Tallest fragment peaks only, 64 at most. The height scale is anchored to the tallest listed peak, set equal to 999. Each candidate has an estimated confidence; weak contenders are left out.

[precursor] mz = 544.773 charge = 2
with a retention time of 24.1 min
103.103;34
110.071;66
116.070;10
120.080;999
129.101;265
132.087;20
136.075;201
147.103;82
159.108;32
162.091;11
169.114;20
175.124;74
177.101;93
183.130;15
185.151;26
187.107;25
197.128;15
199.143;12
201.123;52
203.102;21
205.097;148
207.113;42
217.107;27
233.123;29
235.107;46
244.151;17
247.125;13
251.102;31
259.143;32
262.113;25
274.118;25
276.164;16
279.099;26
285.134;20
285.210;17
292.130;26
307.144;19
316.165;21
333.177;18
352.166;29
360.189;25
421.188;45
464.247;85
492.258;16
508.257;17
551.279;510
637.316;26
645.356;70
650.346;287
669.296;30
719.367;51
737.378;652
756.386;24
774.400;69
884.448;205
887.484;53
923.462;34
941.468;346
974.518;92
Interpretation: FGFSVSSTTR
ID confidence: 0.99
Other contenders: none in contention
Modified residues: none | Matched intensity: 70% | Cleavages seen: 7 of 9 | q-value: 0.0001 | Precursor neutral mass: 1087.531 Da | Order taken from the database: S7-T8, T9-R10
Ion assignments: 276.16 [y2+], 464.25 [y4+], 551.28 [y5+], 650.35 [y6+], 737.38 [y7+], 884.45 [y8+], 941.47 [y9+], 205.10 [b2+], 352.17 [b3+], 259.14 [y2-NH3+], 360.19 [y3-NH3+], 719.37 [y7-H2O+], 923.46 [y9-H2O+], 421.19 [b4-H2O+], 177.10 [a2+], 187.11 [int SV], 203.10 [int TT], 207.11 [int FS-CO], 235.11 [int FS], 274.12 [int GFS-H2O], 292.13 [int GFS], 120.08 [F immonium]
Probable co-eluting peptide: ISLEGVNVEK/2 at m/z 544.30, with 201.12 [b2+], 645.36 [y6+], 774.40 [y7+], 887.48 [y8+], 974.52 [y9+]

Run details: The protease used was trypsin.